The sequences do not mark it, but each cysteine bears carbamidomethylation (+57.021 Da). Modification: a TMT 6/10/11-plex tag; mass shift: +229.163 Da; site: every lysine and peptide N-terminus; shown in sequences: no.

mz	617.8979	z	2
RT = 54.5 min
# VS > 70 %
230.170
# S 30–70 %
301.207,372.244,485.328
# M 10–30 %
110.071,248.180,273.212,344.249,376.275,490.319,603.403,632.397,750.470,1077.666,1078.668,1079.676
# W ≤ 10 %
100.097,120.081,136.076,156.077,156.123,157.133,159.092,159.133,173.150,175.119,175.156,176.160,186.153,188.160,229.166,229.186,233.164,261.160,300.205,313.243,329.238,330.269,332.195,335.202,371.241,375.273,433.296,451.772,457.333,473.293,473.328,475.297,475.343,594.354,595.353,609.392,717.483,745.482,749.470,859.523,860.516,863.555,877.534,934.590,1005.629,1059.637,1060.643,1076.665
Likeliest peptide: AAIFINK
Chance of being right: 0.95
PTMs: only the fixed ones | Theoretical neutral mass: 1233.7851 Da | Mass error: -3.1 ppm | Cleavages seen: 6 of 6 | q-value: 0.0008 | Observed mass: 1233.781 Da
Ion assignments: 230.170 -> cleaved tag, 372.244 -> b2, 485.328 -> b3, 301.207 -> b1, 632.397 -> b4, 750.470 -> y4, 376.275 -> y1, 490.319 -> y2, 273.212 -> a1, 603.403 -> y3, 344.249 -> a2, 745.482 -> b5, 934.590 -> y6, 457.333 -> a3, 863.555 -> y5, 120.081 -> F immonium, 859.523 -> b6, 233.164 -> IF-CO internal, 332.195 -> AIF internal, 473.293 -> y2-NH3, 261.160 -> IF internal, 609.392 -> precursor-NH3^2, 717.483 -> a5

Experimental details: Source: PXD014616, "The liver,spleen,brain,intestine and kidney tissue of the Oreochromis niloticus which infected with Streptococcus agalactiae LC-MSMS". Sample from Oreochromis niloticus niloticus. Recorded for this sample: fraction: 10. Protein cleavage by trypsin. Instrument: Q Exactive; fragmentation: HCD.